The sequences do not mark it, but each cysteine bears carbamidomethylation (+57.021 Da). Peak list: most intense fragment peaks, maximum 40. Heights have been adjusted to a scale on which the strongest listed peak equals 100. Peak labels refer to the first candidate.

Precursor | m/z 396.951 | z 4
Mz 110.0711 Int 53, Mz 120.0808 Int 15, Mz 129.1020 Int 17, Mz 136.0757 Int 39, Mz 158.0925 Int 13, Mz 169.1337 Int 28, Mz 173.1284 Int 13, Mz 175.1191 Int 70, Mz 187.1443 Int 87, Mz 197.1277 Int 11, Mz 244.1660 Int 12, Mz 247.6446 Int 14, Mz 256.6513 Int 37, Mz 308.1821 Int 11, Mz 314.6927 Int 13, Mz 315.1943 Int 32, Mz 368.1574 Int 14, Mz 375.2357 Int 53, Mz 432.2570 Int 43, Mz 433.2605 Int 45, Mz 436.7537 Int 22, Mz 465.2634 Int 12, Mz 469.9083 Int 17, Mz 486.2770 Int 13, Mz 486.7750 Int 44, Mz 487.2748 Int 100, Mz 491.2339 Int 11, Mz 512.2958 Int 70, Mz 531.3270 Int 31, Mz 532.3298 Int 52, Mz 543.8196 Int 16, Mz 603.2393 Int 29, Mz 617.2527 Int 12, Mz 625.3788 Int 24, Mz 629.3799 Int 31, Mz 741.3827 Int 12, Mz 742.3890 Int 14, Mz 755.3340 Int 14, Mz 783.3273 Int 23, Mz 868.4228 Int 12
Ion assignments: y1 = 175.1191 | y3 = 375.2357 | y4 = 512.2958 | y4++ = 256.6513 | y5 = 625.3788 | y12+++ = 491.2339 | y1-NH3 = 158.0925 | y4-H2O++ = 247.6446 | H immonium = 110.0711
Call: IDSDREPM(ox)IHTVR, fairly confident
Bonds covered: 5 of 12
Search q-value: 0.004
Organism: Mycobacterium tuberculosis
Stretches of unproven order: D2-M8, T11-V12

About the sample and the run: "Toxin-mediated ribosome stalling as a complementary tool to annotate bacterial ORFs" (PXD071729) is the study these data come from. This one is from Mycobacterium tuberculosis H37Rv. The proteins were cleaved with trypsin. Instrument | Orbitrap Eclipse.